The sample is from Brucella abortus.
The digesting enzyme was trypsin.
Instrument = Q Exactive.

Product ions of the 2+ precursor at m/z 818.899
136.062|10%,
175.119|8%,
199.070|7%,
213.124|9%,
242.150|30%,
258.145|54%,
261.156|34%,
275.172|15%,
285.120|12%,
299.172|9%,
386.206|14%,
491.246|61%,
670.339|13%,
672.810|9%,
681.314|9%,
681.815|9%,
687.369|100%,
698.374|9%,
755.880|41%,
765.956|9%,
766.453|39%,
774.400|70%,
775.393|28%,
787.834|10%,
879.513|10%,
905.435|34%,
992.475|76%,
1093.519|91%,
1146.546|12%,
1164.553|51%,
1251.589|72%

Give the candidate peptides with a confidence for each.
SGLQSATSMSPVTENK
P(correct): 0.99
Other possibilities: none in contention

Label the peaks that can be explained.
687.369  y6
1093.519  y10
992.475  y9
1251.589  y12
774.400  y7
491.246  y4
258.145  b3
1164.553  y11
261.156  y2
905.435  y8
242.150  int LQ
386.206  b4
670.339  y6-NH3
1146.546  b12
681.815  y13-NH3++
299.172  int GLQ
681.314  y13-H2O++

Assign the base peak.
m/z 687.369 is due to y6, that is, the last 6 residues (PVTENK), charge 1+.

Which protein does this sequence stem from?
Sec-independent protein translocase protein TatB (tatB, Q57DM4), residues 104 to 119.